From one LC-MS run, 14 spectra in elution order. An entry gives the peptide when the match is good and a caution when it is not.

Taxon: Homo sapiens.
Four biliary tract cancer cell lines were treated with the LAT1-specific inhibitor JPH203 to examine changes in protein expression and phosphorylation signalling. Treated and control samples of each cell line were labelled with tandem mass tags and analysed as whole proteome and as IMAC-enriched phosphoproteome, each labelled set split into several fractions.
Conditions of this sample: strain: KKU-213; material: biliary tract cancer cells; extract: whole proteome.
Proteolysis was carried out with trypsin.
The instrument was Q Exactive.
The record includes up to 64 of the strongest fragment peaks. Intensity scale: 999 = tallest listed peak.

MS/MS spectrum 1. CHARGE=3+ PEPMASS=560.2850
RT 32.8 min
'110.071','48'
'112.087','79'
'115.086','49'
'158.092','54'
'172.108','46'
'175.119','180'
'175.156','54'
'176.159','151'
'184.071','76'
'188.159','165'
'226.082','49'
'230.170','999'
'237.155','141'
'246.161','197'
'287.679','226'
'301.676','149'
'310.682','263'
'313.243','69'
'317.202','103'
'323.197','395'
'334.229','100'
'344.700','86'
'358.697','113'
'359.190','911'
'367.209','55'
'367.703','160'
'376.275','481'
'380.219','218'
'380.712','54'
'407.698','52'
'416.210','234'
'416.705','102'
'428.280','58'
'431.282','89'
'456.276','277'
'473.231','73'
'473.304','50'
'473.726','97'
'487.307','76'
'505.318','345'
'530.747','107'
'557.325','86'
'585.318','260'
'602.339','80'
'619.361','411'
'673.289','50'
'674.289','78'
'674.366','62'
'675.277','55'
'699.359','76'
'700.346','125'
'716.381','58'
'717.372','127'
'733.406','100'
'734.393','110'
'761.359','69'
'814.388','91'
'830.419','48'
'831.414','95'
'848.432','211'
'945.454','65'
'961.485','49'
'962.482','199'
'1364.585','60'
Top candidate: [TMT6plex]-SREN[Deamidated]NNN[Deamidated]NEK[TMT6plex] (more likely than not, 65%); or [TMT6plex]-SREN[Deamidated]NN[Deamidated]NNEK[TMT6plex] (less likely, 30%)
Explained peaks for the first candidate: {"112.087": "imm R-NH3", "230.170": "intact tag", "237.155": "b2++", "301.676": "b3++", "317.202": "b1+", "359.190": "b4++", "376.275": "y1+", "407.698": "b5-NH3++", "416.210": "b5++", "456.276": "b2-NH3+", "473.231": "b6++", "473.304": "b2+", "487.307": "y2-H2O+", "505.318": "y2+", "530.747": "b7++", "585.318": "b3-NH3+", "602.339": "b3+", "619.361": "y3+", "699.359": "b4-H2O+", "700.346": "b4-NH3+", "716.381": "y4-H2O+", "717.372": "b4+", "734.393": "y4+", "814.388": "b5-NH3+", "830.419": "y5-H2O+", "831.414": "b5+", "848.432": "y5+", "945.454": "b6+", "962.482": "y6+"}

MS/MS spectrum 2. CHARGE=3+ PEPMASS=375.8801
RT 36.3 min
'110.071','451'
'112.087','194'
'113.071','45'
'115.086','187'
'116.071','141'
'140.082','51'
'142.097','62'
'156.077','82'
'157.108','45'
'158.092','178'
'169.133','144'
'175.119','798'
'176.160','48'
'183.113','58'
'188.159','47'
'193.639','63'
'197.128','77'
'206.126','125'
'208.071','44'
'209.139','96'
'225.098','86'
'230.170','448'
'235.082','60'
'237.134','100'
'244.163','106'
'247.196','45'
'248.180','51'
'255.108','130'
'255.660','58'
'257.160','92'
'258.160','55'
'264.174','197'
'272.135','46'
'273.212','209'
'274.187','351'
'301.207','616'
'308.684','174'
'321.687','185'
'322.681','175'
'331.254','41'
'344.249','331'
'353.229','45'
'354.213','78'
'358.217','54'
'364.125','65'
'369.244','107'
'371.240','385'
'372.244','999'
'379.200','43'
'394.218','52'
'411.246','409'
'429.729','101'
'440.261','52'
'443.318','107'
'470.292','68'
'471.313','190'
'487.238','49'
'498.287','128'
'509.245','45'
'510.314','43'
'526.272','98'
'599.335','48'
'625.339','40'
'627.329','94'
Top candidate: [TMT6plex]-AAVEN[Deamidated]HVR (almost certain, 99%)
Explained peaks: {"110.071": "imm H", "112.087": "imm R-NH3", "157.108": "y1-H2O+", "158.092": "y1-NH3+", "175.119": "y1+", "206.126": "y3++", "209.139": "internal HV-CO", "230.170": "intact tag", "237.134": "internal HV", "257.160": "y2-NH3+", "273.212": "a1+", "274.187": "y2+", "301.207": "b1+", "344.249": "a2+", "372.244": "b2+", "394.218": "y3-NH3+", "411.246": "y3+", "443.318": "a3+", "471.313": "b3+", "509.245": "y4-NH3+", "526.272": "y4+"}

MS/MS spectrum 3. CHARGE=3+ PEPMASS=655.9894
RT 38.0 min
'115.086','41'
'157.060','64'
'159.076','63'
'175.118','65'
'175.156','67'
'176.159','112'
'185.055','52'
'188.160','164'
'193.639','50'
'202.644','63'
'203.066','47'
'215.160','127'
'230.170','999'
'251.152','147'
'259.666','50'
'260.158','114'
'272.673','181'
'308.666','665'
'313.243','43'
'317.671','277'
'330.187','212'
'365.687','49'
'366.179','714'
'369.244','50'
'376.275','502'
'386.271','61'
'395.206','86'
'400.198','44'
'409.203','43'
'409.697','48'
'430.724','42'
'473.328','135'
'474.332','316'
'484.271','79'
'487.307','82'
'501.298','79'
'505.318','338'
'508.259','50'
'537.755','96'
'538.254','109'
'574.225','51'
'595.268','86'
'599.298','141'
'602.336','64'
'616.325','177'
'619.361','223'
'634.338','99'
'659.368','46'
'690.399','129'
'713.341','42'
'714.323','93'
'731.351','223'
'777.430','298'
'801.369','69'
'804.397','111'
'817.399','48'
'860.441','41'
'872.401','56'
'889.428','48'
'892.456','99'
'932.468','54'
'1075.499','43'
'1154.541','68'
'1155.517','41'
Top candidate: [TMT6plex]-RDDN[Deamidated]SAANN[Deamidated]SANEK[TMT6plex] (highly likely, 95%)
Explained peaks: {"159.076": "internal SA", "185.055": "internal N[Deamidated]S-H2O", "193.639": "b1++", "203.066": "internal N[Deamidated]S", "230.170": "intact tag", "251.152": "b2++", "308.666": "b3++", "366.179": "b4++", "376.275": "y1+", "386.271": "b1+", "409.697": "b5++", "484.271": "b2-NH3+", "487.307": "y2-H2O+", "501.298": "b2+", "505.318": "y2+", "537.755": "b8++", "538.254": "b8++ iso1", "595.268": "b9++", "599.298": "b3-NH3+", "602.336": "y3-NH3+", "616.325": "b3+", "619.361": "y3+", "690.399": "y4+", "713.341": "b4-H2O+", "714.323": "b4-NH3+", "731.351": "b4+", "777.430": "y5+", "872.401": "b6-NH3+", "889.428": "b6+", "892.456": "y6+"}

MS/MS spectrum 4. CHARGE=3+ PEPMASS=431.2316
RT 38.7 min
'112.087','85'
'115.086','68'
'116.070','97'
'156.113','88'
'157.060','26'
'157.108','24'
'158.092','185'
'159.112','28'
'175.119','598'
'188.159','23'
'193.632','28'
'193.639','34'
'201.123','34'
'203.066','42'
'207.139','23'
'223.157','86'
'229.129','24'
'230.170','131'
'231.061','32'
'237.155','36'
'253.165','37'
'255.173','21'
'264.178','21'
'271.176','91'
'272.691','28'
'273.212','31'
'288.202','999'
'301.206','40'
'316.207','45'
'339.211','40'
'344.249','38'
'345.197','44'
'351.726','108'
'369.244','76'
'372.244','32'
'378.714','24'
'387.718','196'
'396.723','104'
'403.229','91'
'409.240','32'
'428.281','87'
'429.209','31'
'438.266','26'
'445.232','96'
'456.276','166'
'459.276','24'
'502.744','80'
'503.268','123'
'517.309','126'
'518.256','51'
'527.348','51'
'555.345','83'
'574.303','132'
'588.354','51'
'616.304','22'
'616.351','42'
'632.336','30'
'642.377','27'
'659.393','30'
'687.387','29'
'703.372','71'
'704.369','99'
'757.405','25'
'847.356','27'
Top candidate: [TMT6plex]-RSVSDN[Deamidated]DIR (almost certain, 99%)
Explained peaks: {"112.087": "imm R-NH3", "157.108": "y1-H2O+", "158.092": "y1-NH3+", "175.119": "y1+", "193.639": "b1++", "203.066": "internal SD", "230.170": "intact tag", "231.061": "internal DN[Deamidated]", "237.155": "b2++", "271.176": "y2-NH3+", "288.202": "y2+", "378.714": "b5-H2O++", "387.718": "b5++", "403.229": "y3+", "445.232": "b6++", "456.276": "b2-NH3+", "502.744": "b7++", "518.256": "y4+", "555.345": "b3-NH3+", "642.377": "b4-NH3+", "757.405": "b5-NH3+"}

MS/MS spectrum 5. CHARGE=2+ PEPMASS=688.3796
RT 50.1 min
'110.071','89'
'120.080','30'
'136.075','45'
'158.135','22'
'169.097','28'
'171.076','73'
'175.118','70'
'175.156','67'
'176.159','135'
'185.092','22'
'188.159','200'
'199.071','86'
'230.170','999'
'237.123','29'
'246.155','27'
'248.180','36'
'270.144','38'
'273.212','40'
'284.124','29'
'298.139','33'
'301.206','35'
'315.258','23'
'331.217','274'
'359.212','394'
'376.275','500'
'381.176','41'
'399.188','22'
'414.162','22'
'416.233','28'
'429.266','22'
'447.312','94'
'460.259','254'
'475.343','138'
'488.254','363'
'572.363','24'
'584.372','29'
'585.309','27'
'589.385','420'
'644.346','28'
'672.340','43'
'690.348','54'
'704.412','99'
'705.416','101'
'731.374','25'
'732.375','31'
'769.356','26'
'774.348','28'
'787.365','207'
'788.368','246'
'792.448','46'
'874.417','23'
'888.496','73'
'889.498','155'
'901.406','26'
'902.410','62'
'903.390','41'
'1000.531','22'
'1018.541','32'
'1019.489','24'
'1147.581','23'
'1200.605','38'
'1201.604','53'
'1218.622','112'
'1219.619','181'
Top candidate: [TMT6plex]-EEPSN[Deamidated]NVK[TMT6plex] (almost certain, 99%)
Explained peaks: {"185.092": "internal PS", "230.170": "intact tag", "331.217": "a1+", "359.212": "b1+", "376.275": "y1+", "414.162": "internal PSN[Deamidated]N", "460.259": "a2+", "475.343": "y2+", "488.254": "b2+", "572.363": "y3-NH3+", "585.309": "b3+", "589.385": "y3+", "644.346": "a4+", "672.340": "b4+", "704.412": "y4+", "769.356": "b5-H2O+", "787.365": "b5+", "888.496": "y6+", "901.406": "b6+"}

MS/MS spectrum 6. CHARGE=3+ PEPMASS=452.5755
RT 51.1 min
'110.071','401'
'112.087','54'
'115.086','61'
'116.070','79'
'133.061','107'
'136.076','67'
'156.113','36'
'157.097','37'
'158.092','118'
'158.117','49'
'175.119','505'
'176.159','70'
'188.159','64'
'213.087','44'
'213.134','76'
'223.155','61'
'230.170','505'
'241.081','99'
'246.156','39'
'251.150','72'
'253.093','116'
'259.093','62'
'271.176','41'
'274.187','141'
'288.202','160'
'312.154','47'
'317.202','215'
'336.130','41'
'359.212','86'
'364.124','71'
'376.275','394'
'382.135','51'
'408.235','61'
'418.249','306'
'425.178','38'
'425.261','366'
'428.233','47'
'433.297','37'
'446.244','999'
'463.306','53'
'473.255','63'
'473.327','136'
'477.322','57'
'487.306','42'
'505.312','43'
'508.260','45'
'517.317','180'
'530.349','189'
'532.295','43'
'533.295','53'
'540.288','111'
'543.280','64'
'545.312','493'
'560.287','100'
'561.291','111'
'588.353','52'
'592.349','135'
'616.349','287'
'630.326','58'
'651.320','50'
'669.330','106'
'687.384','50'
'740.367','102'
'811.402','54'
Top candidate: [TMT6plex]-SEVAAEN[Deamidated]HLR (almost certain, 99%)
Explained peaks: {"110.071": "imm H", "112.087": "imm R-NH3", "158.092": "y1-NH3+", "175.119": "y1+", "213.134": "y3++", "223.155": "internal HL-CO", "230.170": "intact tag", "251.150": "internal HL", "253.093": "internal N[Deamidated]H", "271.176": "y2-NH3+", "288.202": "y2+", "317.202": "b1+", "364.124": "internal EN[Deamidated]H-H2O", "382.135": "internal EN[Deamidated]H", "408.235": "y3-NH3+", "418.249": "a2+", "425.261": "y3+", "428.233": "b2-H2O+", "446.244": "b2+", "517.317": "a3+", "540.288": "y4+", "545.312": "b3+", "588.353": "a4+", "616.349": "b4+", "651.320": "y5-H2O+", "669.330": "y5+", "687.384": "b5+", "740.367": "y6+", "811.402": "y7+"}

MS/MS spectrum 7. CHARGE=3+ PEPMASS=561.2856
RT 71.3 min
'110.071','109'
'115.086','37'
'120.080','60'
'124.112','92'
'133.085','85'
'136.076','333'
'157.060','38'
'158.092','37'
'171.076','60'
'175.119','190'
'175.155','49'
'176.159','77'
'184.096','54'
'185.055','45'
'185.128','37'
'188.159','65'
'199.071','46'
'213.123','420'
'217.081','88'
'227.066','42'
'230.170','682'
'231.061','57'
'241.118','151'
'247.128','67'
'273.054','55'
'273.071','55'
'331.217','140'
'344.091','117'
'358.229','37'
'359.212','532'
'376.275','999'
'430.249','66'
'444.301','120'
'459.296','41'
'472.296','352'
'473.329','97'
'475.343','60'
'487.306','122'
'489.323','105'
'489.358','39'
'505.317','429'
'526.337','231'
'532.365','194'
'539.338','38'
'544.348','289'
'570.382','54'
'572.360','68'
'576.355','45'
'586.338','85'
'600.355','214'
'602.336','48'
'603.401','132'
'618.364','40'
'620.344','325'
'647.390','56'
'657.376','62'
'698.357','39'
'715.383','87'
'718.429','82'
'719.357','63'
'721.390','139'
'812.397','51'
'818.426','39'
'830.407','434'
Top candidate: [TMT6plex]-ELQN[Deamidated]DMTDEK[TMT6plex] (almost certain, 98%)
Explained peaks: {"199.071": "internal TD-H2O", "217.081": "internal TD", "230.170": "intact tag", "231.061": "internal N[Deamidated]D", "331.217": "a1+", "359.212": "b1+", "376.275": "y1+", "444.301": "a2+", "472.296": "b2+", "487.306": "y2-H2O+", "505.317": "y2+", "572.360": "a3+", "600.355": "b3+", "602.336": "y3-H2O+", "620.344": "y3+", "698.357": "b4-NH3+", "715.383": "b4+", "721.390": "y4+", "812.397": "b5-H2O+", "830.407": "b5+"}

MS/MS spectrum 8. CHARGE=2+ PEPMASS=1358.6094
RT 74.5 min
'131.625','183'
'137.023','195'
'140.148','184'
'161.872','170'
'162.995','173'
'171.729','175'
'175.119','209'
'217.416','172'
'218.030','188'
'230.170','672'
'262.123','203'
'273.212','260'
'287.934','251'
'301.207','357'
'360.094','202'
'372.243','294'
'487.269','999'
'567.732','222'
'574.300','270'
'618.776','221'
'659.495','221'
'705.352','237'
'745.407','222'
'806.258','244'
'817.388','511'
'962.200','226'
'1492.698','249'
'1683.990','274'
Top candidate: [TMT6plex]-AADSQN[Deamidated]SGEGNTGAAESSFSQEVSR (more likely than not, 75%); or [TMT6plex]-AADSQ[Deamidated]NSGEGNTGAAESSFSQEVSR (less likely, 5%)
Explained peaks for the first candidate: {"175.119": "y1+", "230.170": "intact tag", "273.212": "a1+", "301.207": "b1+", "372.243": "b2+", "487.269": "b3+", "574.300": "b4+", "705.352": "y6+", "817.388": "b6+"}

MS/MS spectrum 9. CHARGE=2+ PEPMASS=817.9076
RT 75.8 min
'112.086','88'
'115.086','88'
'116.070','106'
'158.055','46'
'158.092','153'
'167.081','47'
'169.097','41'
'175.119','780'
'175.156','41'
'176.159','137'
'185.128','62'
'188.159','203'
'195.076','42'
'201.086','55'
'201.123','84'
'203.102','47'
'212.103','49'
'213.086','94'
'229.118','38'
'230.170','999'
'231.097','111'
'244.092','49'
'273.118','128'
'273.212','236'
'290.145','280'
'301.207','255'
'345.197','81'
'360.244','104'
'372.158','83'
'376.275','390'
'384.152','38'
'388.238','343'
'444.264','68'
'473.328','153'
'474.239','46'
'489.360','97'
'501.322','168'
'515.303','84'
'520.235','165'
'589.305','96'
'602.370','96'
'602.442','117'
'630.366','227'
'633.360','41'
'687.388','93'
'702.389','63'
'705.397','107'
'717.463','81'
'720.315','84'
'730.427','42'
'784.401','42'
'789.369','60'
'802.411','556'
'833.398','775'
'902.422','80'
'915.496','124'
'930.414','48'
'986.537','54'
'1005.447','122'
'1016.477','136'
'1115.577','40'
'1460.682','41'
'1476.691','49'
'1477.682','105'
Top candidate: [TMT6plex]-ASLEGN[Deamidated]LAETEN[Deamidated]R (almost certain, 99%)
Explained peaks: {"112.086": "imm R-NH3", "158.092": "y1-NH3+", "175.119": "y1+", "185.128": "internal LA", "201.086": "internal AE", "201.123": "internal SL", "203.102": "internal ET-CO", "213.086": "internal ET-H2O", "229.118": "internal N[Deamidated]L", "230.170": "intact tag", "231.097": "internal ET", "273.118": "y2-NH3+", "273.212": "a1+", "290.145": "y2+", "301.207": "b1+", "360.244": "a2+", "388.238": "b2+", "473.328": "a3+", "501.322": "b3+", "520.235": "y4+", "602.370": "a4+", "630.366": "b4+", "687.388": "b5+", "720.315": "y6+", "784.401": "b6-H2O+", "802.411": "b6+", "833.398": "y7+", "915.496": "b7+", "930.414": "y8-H2O+", "986.537": "b8+", "1005.447": "y9+", "1115.577": "b9+", "1460.682": "b12+"}

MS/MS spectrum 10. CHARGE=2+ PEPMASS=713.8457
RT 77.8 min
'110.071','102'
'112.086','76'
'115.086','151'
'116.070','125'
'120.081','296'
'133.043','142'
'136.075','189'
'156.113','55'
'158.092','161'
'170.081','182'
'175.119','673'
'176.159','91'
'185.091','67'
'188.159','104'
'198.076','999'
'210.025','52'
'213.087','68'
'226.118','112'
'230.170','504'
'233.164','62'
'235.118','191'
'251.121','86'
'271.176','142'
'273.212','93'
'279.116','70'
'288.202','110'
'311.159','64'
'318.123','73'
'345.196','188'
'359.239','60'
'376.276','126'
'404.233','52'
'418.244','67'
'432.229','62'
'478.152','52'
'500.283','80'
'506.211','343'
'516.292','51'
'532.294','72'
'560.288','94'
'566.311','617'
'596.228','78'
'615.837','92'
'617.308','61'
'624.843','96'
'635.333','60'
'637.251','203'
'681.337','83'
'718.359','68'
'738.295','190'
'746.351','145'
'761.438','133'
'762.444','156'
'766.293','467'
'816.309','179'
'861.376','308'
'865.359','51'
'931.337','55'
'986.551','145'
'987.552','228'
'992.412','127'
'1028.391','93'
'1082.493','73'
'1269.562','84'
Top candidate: [TMT6plex]-DSQGEN[Deamidated]MFLR (almost certain, 99%)
Explained peaks: {"112.086": "imm R-NH3", "120.081": "imm F", "158.092": "y1-NH3+", "175.119": "y1+", "230.170": "intact tag", "271.176": "y2-NH3+", "288.202": "y2+", "345.196": "b1+", "404.233": "a2+", "418.244": "y3-NH3+", "432.229": "b2+", "532.294": "a3+", "560.288": "b3+", "566.311": "y4+", "617.308": "b4+", "681.337": "y5+", "718.359": "a5+", "746.351": "b5+", "861.376": "b6+", "992.412": "b7+", "1082.493": "y9+"}

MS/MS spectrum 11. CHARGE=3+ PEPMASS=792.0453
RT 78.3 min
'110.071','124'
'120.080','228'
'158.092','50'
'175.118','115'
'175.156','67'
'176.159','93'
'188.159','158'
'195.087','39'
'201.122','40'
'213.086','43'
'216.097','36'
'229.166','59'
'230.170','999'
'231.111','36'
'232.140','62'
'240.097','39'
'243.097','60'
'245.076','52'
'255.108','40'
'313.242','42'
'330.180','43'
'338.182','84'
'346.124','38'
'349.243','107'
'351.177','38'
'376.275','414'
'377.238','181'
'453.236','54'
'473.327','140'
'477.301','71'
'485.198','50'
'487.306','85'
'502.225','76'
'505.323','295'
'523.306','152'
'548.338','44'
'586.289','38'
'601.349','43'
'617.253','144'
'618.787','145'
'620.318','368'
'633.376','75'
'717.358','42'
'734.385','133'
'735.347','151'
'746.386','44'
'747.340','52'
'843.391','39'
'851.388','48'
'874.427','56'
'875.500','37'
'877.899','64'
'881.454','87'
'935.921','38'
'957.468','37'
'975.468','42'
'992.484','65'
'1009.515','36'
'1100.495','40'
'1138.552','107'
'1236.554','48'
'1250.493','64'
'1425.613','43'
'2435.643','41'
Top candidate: [TMT6plex]-FQN[Deamidated]DRTEDEQFNDEK[TMT6plex] (highly likely, 95%)
Explained peaks: {"120.080": "imm F", "230.170": "intact tag", "245.076": "internal ED", "346.124": "internal TED", "349.243": "a1+", "376.275": "y1+", "377.238": "b1+", "477.301": "a2+", "487.306": "y2-H2O+", "502.225": "internal DRTE", "505.323": "y2+", "618.787": "b8++", "620.318": "b3+", "717.358": "y4-NH3+", "734.385": "y4+", "735.347": "b4+", "747.340": "b10++", "874.427": "b5-NH3+", "877.899": "b12++", "881.454": "y5+", "975.468": "b6-NH3+", "992.484": "b6+", "1009.515": "y6+", "1138.552": "y7+", "1236.554": "b8+"}

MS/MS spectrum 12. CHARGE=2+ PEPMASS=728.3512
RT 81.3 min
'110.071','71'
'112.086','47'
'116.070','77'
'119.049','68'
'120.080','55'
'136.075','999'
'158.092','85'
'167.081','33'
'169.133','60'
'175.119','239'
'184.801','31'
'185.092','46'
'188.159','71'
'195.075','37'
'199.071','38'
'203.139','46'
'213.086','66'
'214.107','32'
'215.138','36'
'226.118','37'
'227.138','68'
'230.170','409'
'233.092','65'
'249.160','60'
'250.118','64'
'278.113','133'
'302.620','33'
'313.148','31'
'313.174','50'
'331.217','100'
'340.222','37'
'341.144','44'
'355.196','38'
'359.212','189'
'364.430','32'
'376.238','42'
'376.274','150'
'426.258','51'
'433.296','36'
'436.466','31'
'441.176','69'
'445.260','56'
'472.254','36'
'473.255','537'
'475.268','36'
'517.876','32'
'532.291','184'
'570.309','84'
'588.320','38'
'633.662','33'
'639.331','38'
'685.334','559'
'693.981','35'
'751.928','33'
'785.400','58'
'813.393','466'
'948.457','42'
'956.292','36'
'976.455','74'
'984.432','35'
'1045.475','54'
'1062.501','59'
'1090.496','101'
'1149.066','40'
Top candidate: [TMT6plex]-ENPN[Deamidated]QYNYIA (almost certain, 98%)
Explained peaks: {"136.075": "imm Y", "185.092": "internal PN[Deamidated]-CO", "203.139": "y2+", "213.086": "internal PN[Deamidated]", "230.170": "intact tag", "250.118": "internal YN-CO", "278.113": "internal YN", "331.217": "a1+", "341.144": "internal PN[Deamidated]Q", "359.212": "b1+", "441.176": "internal YNY", "445.260": "a2+", "473.255": "b2+", "570.309": "b3+", "685.334": "b4+", "785.400": "a5+", "813.393": "b5+", "948.457": "a6+", "976.455": "b6+", "1062.501": "a7+", "1090.496": "b7+"}

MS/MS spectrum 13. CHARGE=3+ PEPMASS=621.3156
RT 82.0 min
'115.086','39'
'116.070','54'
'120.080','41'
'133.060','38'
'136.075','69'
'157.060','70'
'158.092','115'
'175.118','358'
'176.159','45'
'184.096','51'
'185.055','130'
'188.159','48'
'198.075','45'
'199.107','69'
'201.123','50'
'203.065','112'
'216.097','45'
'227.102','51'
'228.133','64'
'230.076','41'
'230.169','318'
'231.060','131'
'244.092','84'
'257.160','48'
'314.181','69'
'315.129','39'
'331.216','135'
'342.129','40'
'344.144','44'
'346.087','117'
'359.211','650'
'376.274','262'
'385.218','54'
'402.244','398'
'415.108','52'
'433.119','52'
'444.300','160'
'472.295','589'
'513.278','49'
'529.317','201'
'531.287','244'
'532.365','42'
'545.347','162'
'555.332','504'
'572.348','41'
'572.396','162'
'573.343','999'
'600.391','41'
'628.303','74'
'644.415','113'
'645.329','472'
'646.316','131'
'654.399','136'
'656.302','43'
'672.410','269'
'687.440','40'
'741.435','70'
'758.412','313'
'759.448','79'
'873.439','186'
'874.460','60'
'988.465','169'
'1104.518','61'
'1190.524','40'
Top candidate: [TMT6plex]-ELTVSN[Deamidated]N[Deamidated]DINEAGVR (almost certain, 99%)
Explained peaks: {"158.092": "y1-NH3+", "175.118": "y1+", "185.055": "internal SN[Deamidated]-H2O", "201.123": "internal TV", "203.065": "internal SN[Deamidated]", "216.097": "internal NE-CO", "228.133": "internal IN", "230.169": "intact tag", "231.060": "internal N[Deamidated]N[Deamidated]", "244.092": "internal NE", "257.160": "y2-NH3+", "314.181": "y3-NH3+", "315.129": "internal NEA", "331.216": "a1+", "344.144": "internal N[Deamidated]DI", "346.087": "internal N[Deamidated]N[Deamidated]D", "359.211": "b1+", "385.218": "y4-NH3+", "402.244": "y4+", "433.119": "internal SN[Deamidated]N[Deamidated]D", "444.300": "a2+", "472.295": "b2+", "513.278": "y5-H2O+", "531.287": "y5+", "545.347": "a3+", "555.332": "b3-H2O+", "573.343": "b3+", "628.303": "y6-NH3+", "644.415": "a4+", "645.329": "y6+", "654.399": "b4-H2O+", "672.410": "b4+", "741.435": "b5-H2O+", "758.412": "y7+", "759.448": "b5+", "873.439": "y8+", "874.460": "b6+", "988.465": "y9+", "1104.518": "b8+", "1190.524": "y11+"}

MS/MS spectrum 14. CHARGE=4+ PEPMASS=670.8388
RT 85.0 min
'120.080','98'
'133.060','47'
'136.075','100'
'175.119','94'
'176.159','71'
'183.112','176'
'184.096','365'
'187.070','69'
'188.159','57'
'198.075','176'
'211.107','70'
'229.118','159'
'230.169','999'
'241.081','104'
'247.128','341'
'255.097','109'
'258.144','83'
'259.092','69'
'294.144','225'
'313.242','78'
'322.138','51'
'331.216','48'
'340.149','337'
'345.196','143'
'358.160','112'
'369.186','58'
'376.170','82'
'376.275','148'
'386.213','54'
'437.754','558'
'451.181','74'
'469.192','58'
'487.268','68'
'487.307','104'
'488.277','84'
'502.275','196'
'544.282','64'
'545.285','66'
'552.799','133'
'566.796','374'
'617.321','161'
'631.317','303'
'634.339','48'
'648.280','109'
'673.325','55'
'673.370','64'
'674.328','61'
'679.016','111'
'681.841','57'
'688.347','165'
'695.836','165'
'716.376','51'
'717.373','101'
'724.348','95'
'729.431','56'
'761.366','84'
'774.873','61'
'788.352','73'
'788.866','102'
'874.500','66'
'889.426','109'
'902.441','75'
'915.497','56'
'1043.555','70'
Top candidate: [TMT6plex]-DK[TMT6plex]GDEEEEGEEK[Succinyl]LEEK[TMT6plex] (about even, 55%)
Explained peaks: {"230.169": "intact tag", "345.196": "b1+", "376.275": "y1+", "437.754": "b4++", "487.307": "y2-H2O+", "488.277": "y5++", "502.275": "b5++", "544.282": "y6-NH3++", "552.799": "y6++", "566.796": "b6++", "617.321": "y7++", "631.317": "b7++", "695.836": "b8++", "724.348": "b9++", "729.431": "y4-H2O+", "774.873": "y10++", "788.866": "b10++", "874.500": "b4+"}